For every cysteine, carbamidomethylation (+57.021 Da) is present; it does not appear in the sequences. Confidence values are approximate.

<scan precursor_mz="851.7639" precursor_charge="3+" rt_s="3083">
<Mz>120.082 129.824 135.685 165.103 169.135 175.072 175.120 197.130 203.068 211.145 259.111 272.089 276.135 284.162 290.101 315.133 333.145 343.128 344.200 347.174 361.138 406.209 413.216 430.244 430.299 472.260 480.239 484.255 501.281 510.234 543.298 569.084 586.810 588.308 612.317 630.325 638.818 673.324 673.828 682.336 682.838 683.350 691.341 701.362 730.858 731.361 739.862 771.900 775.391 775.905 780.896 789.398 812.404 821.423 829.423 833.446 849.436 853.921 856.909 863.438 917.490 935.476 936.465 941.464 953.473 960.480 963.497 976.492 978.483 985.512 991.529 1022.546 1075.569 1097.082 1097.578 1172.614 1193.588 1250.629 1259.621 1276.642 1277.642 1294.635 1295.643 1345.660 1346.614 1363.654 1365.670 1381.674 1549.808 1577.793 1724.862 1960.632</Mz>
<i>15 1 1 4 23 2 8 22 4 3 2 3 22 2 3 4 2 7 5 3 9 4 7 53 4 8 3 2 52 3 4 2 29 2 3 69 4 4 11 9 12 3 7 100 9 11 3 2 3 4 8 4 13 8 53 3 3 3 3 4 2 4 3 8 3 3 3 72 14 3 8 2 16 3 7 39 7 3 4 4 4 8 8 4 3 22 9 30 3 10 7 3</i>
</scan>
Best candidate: SN[Deamidated]SAPLIHGLSDTSPVFQAEAPSAR [0.99]
Mods: deamidation on N2
Elemental formula: C110H173N31O39
Monoisotopic mass: 2552.2507 Da
Error: +7.5 ppm
Intensity explained: 84%
From protein: PPP2R1A-PPP2R2A-interacting phosphatase regulator 1 (PABIR1, Q96E09)
Protein positions: 35-59
Taxon: Homo sapiens
Order taken from the database: S1-N2, P5-H8, G9-L10, S11-D12, P22-A24
Annotated peaks:
  120.082 immonium F
  169.135 internal PV-CO
  175.072 a2
  175.120 y1
  197.130 internal PV
  203.068 b2
  211.145 internal PL
  272.089 b3-H2O
  276.135 internal FQ
  284.162 internal SPV
  290.101 b3
  333.145 a4
  343.128 b4-H2O
  344.200 internal PVF
  347.174 internal FQA
  361.138 b4
  406.209 y8-H2O²⁺
  413.216 y4-NH3
  430.244 y4
  472.260 internal PVFQ
  480.239 y9-NH3²⁺
  484.255 y5-NH3
  501.281 y5
  543.298 internal PVFQA
  586.810 y11²⁺
  612.317 y6-H2O
  630.325 y6
  638.818 b13-H2O²⁺
  682.336 b14-H2O²⁺
  682.838 b14-H2O²⁺ 13C
  683.350 y7-H2O
  691.341 b14²⁺
  701.362 y7
  730.858 b15-H2O²⁺
  731.361 b15-H2O²⁺ 13C
  739.862 b15²⁺
  789.398 b16²⁺
  821.423 b8
  829.423 y8
  953.473 b19-H2O²⁺
  976.492 y9
  991.529 b10
  1075.569 y10
  1097.082 y21²⁺
  1097.578 y21²⁺ 13C
  1172.614 y11
  1193.588 b12
  1294.635 b13
  1295.643 b13 13C
  1363.654 b14-H2O
  1381.674 b14
  1577.793 b16
  1724.862 b17

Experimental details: Sample from Homo sapiens. Proteolysis: trypsin. These are HCD spectra.